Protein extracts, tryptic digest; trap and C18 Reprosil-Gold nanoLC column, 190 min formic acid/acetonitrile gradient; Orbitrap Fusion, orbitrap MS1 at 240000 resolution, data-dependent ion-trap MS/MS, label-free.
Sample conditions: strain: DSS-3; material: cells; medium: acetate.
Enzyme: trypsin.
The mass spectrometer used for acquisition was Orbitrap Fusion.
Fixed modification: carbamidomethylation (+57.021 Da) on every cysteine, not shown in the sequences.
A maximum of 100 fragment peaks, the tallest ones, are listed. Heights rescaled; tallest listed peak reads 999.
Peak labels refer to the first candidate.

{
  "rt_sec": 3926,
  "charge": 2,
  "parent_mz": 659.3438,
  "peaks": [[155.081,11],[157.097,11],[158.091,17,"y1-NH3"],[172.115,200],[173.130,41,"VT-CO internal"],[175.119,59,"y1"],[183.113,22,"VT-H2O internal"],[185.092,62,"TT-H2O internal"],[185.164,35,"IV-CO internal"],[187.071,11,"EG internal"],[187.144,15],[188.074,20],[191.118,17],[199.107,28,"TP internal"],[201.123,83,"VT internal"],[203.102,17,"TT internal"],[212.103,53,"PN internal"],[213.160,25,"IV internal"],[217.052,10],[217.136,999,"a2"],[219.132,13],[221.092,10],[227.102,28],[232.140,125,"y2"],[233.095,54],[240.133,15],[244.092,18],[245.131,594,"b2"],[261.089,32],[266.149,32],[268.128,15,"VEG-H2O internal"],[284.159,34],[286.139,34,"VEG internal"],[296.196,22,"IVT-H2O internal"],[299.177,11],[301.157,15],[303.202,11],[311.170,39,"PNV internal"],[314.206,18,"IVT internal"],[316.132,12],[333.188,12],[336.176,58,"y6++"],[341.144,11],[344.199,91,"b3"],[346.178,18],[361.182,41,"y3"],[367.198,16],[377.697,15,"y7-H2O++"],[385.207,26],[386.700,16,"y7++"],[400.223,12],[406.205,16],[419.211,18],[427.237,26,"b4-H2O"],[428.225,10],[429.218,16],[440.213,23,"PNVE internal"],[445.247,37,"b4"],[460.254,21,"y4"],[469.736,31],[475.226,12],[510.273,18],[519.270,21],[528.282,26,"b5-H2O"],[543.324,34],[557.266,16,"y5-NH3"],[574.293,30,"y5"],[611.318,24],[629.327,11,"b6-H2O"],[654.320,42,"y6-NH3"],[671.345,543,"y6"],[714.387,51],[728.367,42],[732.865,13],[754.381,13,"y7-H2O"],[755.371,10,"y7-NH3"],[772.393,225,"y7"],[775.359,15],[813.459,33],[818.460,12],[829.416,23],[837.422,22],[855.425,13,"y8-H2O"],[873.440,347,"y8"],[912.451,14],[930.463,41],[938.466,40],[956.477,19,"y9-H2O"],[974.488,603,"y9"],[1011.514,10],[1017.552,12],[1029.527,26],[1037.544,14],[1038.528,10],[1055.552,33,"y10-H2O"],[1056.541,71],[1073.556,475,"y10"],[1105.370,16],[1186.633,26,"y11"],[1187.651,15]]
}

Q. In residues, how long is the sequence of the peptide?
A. Peptide length = 12 residues.

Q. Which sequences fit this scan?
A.
* MIVTTTPNVEGR	very strong, 99%

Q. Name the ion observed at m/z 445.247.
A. mz=445.247; ion=b4; description=the first 4 residues (MIVT), charge 1+

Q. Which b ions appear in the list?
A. b2, b3 and b4.

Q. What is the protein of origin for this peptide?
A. UPF0145 protein SPO2021 (SPO2021, Q5LRV2, Ruegeria pomeroyi), residues 1 to 12.

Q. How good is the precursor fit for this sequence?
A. The mass error is -2.1 ppm, as the calculated m/z is 659.3452.